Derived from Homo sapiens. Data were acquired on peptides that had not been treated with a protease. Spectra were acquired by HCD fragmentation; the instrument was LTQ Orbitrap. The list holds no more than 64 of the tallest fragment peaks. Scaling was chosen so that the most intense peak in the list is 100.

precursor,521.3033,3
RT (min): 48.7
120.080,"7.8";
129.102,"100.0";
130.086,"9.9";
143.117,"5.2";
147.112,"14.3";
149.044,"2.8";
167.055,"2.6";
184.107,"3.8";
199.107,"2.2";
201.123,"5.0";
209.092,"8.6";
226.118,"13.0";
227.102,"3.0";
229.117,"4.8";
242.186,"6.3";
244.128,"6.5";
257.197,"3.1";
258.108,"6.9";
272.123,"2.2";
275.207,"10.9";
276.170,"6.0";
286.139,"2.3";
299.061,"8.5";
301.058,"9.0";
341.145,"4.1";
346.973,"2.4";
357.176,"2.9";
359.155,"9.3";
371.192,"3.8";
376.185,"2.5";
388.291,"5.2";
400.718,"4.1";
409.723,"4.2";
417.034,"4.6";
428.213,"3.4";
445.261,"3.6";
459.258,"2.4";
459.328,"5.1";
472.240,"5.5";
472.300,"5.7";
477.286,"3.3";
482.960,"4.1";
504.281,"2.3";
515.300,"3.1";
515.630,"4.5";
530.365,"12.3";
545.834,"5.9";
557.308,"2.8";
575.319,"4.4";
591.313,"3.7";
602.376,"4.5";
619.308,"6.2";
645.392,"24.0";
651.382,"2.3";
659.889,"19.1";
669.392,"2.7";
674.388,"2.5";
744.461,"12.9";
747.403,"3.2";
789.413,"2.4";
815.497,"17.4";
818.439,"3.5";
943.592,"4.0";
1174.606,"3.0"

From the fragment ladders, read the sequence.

The precursor m/z of 521.3033 at charge 3+ translates to a neutral mass of 1560.888 Da.

Stepping through the y ions from the C-terminus, beginning from water plus a proton (19.018):
y1 147.112: +128.094 = K
y2 275.207: +128.095 = K
y3 388.291: +113.084 = L/I
y4 459.328: +71.037 = A
y5 530.365: +71.037 = A
y6 645.392: +115.027 = D
y7 744.461: +99.069 = V
y8 815.497: +71.036 = A
y9 943.592: +128.095 = K
From the last y ion to the whole peptide (MH+): 618.30 = a stretch of undetermined residues

b series, read from the N-terminus, starting from a proton (1.007):
b2 244.128: +243.121 = possibly D + K, or G + W, or R + S (order not shown)
b3 359.155: +115.027 = D
b4 472.240: +113.085 = L/I
b5 619.308: +147.068 = F
b6 747.403: +128.095 = K
b7 818.439: +71.036 = A
b ion 1174.606: +356.167 = a stretch of undetermined residues
(MH+ - H2O) less the final b ion: 369.28 = a stretch of undetermined residues

That gives <gap 243.121>DLFKAVDAALKK; these steps do not settle the rest. Each L may be isoleucine.

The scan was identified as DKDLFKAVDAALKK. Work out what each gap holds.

DK weighs 243.122, for the gap of 243.121.
Peptide mass: 1560.888 Da (calculated).

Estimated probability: 0.99
Fragment matches: 120.080 immonium F, 129.102 y1-H2O, 130.086 y1-NH3, 147.112 y1, 201.123 int DL-CO, 226.118 b2-H2O, 227.102 b2-NH3, 229.117 int DL, 242.186 int LK, 244.128 b2, 257.197 y2-H2O, 258.108 int DAA, 275.207 y2, 276.170 int FK, 286.139 int AVD, 341.145 b3-H2O, 357.176 int AVDA, 359.155 b3, 371.192 int DAAL, 376.185 int DLF, 388.291 y3, 400.718 b7-H2O(2+), 409.723 b7(2+), 459.258 b8(2+), 459.328 y4, 472.240 b4, 472.300 y9(2+), 482.960 y13(3+), 504.281 int KDLF, 515.300 prec-H2O(3+), 515.630 prec-NH3(3+), 530.365 y5, 545.834 y10(2+), 591.313 a5, 602.376 y11(2+), 619.308 b5, 645.392 y6, 651.382 y12-NH3(2+), 659.889 y12(2+), 744.461 y7, 747.403 b6, 815.497 y8, 818.439 b7, 943.592 y9, 1174.606 b11